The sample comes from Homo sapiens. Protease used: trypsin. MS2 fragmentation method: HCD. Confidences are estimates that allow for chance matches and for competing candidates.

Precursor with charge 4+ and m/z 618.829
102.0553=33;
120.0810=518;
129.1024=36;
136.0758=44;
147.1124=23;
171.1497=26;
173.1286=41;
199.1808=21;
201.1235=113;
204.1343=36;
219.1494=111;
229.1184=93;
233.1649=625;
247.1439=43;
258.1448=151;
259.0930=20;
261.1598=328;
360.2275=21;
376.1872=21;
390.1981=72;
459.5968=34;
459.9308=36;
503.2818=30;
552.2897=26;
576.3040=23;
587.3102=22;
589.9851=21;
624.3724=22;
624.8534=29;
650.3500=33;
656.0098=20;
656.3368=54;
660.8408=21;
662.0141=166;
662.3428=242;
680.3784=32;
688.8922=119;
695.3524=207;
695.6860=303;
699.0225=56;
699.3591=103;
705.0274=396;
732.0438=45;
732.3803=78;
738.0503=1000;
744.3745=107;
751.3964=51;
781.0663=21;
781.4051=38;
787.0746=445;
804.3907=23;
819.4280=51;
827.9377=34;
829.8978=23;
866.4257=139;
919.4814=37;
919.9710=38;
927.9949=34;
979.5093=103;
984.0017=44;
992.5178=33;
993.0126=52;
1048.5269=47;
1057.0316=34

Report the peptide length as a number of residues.
A total of 20 residues.

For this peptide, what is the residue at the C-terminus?
Lysine, symbol K.

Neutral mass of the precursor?
Result 2471.287 Da; calc: (m/z − 1.00728) × 4.

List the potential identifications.
IFVEESIYDEFVRRSVERAK [very high, 99%]

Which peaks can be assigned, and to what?
738.0503 y18^3 | 233.1649 a2 | 120.0810 imm. F | 787.0746 y19^3 | 705.0274 y17^3 | 261.1598 b2 | 662.3428 y16^3 iso1 | 662.0141 y16^3 | 688.8922 y11^2 | 201.1235 y2-17 | 219.1494 int. FV-28 | 229.1184 int. VE | 993.0126 y16^2 iso1 | 819.4280 y13-17^2 | 1048.5269 y17-17^2 | 984.0017 y16-17^2 | 136.0758 imm. Y | 247.1439 int. FV | 919.4814 y15-17^2 | 459.9308 y11^3 iso1 | 129.1024 y1-18 | 1057.0316 y17^2 | 927.9949 y15^2 | 459.5968 y11^3 | 827.9377 y13^2 | 102.0553 imm. E | 992.5178 y16^2 | 680.3784 y11-17^2 | 552.2897 y13^3 | 147.1124 y1 | 624.3724 y10^2 | 360.2275 b3 | 589.9851 y14^3 | 376.1872 int. FVE | 259.0930 int. EE

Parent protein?
Aldehyde dehydrogenase 1A1 (ALDH1A1, P00352), residues 309 to 328.